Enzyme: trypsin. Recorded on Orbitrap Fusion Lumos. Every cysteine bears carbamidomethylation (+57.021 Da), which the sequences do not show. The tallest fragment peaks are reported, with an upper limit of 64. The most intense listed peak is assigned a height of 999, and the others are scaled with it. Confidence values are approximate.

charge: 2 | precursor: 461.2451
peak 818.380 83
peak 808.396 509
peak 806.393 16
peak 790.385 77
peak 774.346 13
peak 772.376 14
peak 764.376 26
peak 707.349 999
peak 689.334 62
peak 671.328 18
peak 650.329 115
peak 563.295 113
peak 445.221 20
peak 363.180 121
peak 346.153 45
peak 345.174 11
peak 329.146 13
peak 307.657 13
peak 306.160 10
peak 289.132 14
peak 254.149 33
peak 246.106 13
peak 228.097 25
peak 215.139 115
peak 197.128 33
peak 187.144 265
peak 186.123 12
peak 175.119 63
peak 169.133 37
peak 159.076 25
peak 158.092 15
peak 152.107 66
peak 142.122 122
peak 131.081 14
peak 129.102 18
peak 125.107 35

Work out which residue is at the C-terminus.
R = arginine.

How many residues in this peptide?
9 residues in total.

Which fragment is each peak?
int(TG-CO)	131.081
y1-NH3	158.092
int(TG)	159.076
y1	175.119
a2	187.144
b2-H2O	197.128
b2	215.139
int(TGS-H2O)	228.097
int(TGS)	246.106
b3-H2O	254.149
y2-NH3	289.132
y2	306.160
y7-H2O(2+)	345.174
y3-NH3	346.153
y3	363.180
y4-NH3	445.221
y5	563.295
y6	650.329
y7-H2O	689.334
y7	707.349
y8-H2O	790.385
y8	808.396

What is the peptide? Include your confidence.
LTGSTVGMR
Est. probability: 0.99
Other candidates: none close

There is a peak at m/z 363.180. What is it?
The peak at m/z 363.180 belongs to y3, i.e. the last 3 residues (GMR), charge 1+.

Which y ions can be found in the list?
y1, y2, y3, y5, y6, y7 and y8.

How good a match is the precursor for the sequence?
The computed m/z is 461.2448; the error is therefore +0.8 ppm.

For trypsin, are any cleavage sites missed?
No site was missed.